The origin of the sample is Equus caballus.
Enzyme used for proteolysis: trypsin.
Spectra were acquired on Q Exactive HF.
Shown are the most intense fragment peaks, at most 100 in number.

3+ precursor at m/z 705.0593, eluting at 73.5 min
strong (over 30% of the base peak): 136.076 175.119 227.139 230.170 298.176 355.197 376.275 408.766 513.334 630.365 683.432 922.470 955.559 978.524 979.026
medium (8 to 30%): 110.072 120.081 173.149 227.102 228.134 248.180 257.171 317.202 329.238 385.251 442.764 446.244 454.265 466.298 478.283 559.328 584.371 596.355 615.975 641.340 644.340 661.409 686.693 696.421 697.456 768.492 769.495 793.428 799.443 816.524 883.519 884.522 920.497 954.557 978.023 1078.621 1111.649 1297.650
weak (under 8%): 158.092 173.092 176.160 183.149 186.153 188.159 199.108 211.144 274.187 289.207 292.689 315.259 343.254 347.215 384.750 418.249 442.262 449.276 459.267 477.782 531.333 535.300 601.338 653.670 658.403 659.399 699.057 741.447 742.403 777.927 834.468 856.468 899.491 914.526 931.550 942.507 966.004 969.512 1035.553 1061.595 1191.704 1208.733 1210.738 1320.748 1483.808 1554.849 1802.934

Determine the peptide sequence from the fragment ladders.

At charge 3+, a precursor m/z of 705.0593 gives a neutral mass of 2112.156 Da.

For the y series, read from the C-terminus and start from water plus a proton (19.018):
y1 175.119: +156.101 = R
y2 274.187: +99.068 = V
y4 459.267: +185.080 = a gap (could be A + N, or G + Q, in either order)
y5 816.524: +357.257 = K(+229.16)
y6 931.550: +115.026 = D
y7 1078.621: +147.071 = F
y8 1191.704: +113.083 = L/I
y9 1320.748: +129.044 = E
y10 1483.808: +163.060 = Y
y11 1554.849: +71.041 = A
From the final y ion to the full peptide (MH+): 558.31 = residues left unassigned

b series, read from the N-terminus, beginning at a proton (1.007):
b1 317.202: +316.195 = S with the terminal +229.16
b2 446.244: +129.042 = E
b3 559.328: +113.084 = L/I
b4 630.365: +71.037 = A
b5 793.428: +163.063 = Y
b6 922.470: +129.042 = E
b7 1035.553: +113.083 = L/I
b9 1297.650: +262.097 = a gap (could be D + F, or M + M, in either order)

That gives [TMT6plex]-SELAYELFDK[TMT6plex]{185.080}VR; these steps do not settle the rest. Any L could be I.

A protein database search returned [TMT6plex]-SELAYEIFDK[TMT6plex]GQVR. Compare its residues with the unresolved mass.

Gap 185.080 -> GQ (185.080)
Its calculated mass is 2112.162 Da, and the precursor gives 2112.156.

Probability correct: 99%
Interpreted peaks:
120.081,imm F
136.076,imm Y
158.092,y1-17
175.119,y1
230.170,intact tag
274.187,y2
289.207,a1
317.202,b1
408.766,y5^2
418.249,a2
446.244,b2
459.267,y4
531.333,a3
559.328,b3
596.355,y8^2
630.365,b4
699.057,precursor-18^3
742.403,y10^2
777.927,y11^2
793.428,b5
816.524,y5
834.468,y12^2
856.468,b11^2
914.526,y6-17
920.497,b12^2
922.470,b6
931.550,y6
1035.553,b7
1061.595,y7-17
1078.621,y7
1191.704,y8
1297.650,b9
1320.748,y9
1483.808,y10
1554.849,y11